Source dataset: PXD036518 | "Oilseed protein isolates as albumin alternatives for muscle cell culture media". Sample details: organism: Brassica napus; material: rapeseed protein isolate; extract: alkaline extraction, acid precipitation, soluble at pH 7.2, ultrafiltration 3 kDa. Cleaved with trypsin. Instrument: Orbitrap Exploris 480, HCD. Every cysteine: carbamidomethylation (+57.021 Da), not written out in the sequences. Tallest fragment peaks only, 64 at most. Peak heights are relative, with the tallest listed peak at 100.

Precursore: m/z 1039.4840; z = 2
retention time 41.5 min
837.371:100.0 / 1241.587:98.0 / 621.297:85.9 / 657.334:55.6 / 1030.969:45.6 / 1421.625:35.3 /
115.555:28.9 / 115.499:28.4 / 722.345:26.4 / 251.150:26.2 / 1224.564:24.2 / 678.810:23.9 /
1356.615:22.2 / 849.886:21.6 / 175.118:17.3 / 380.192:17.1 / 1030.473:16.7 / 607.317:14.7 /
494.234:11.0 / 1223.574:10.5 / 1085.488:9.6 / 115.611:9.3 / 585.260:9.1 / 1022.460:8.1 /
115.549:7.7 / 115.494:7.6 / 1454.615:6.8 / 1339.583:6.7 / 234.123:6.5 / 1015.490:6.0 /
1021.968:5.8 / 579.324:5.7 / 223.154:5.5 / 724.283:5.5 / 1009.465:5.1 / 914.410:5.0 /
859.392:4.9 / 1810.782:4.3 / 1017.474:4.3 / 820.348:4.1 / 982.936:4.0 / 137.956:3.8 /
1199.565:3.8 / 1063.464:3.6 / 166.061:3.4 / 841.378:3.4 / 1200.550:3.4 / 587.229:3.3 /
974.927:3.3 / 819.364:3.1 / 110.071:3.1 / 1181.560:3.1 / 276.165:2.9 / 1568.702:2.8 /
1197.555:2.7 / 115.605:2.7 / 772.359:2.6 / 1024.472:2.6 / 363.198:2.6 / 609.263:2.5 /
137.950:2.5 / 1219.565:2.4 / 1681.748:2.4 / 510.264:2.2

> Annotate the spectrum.
* 175.118 = y(1)+ +R
* 276.165 = y(2)+ +T
* 363.198 = y(3)+ +S
* 510.264 = y(4)+ +F
* 657.334 = y(5)+ +F
* 772.359 = y(6)+ +D
* 859.392 = y(7)+ +S
* 1015.490 = y(8)+ +R
* 1241.587 = y(10)+ +PE
* 621.297 = y(10)++
* 1356.615 = y(11)+ +D
* 678.810 = y(11)++
* 849.886 = y(14)++ +NID
* 914.410 = y(15)++ +E
* 982.936 = y(16)++ +H
* 251.150 = b(2)+ +LH
* 380.192 = b(3)+ +E
* 494.234 = b(4)+ +N
* 607.317 = b(5)+ +I
* 722.345 = b(6)+ +D
* 837.371 = b(7)+ +D
* 1063.464 = b(9)+ +PE
* 1219.565 = b(10)+ +R
* 1421.625 = b(12)+ +SD
* 1568.702 = b(13)+ +F
* 841.378 = y(7)-H2O+
* 1223.574 = y(10)-H2O+
* 1224.564 = y(10)-NH3+
* 1339.583 = y(11)-NH3+
* 1454.615 = y(12)-NH3+
* 1681.748 = y(14)-NH3+
* 1810.782 = y(15)-NH3+
* 819.364 = b(7)-H2O+
* 820.348 = b(7)-NH3+
* 223.154 = a(2)+
* 579.324 = a(5)+
* 1030.473 = precursor-H2O++
* 1030.969 = precursor-NH3++
* 585.260 = internal-PERSD
* 110.071 = immonium H

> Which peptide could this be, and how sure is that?
- LHENIDDPERSDFFSTR | 90%
- IHENIDDPERSDFFSTR | 10%
The sequence fits with Ile and with Leu.

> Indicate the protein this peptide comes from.
11S globulin (HID58_036973, A0ABQ8C9A8, Brassica napus), residues 277 to 293; the same sequence is also encoded elsewhere (other genes: 4).

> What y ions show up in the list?
y1, y2, y3, y4, y5, y6, y7, y8, y10, y11, y14, y15 and y16.

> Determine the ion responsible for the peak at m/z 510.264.
The ion y(4)+ accounts for m/z 510.264: the last 4 residues (FSTR), charge 1+.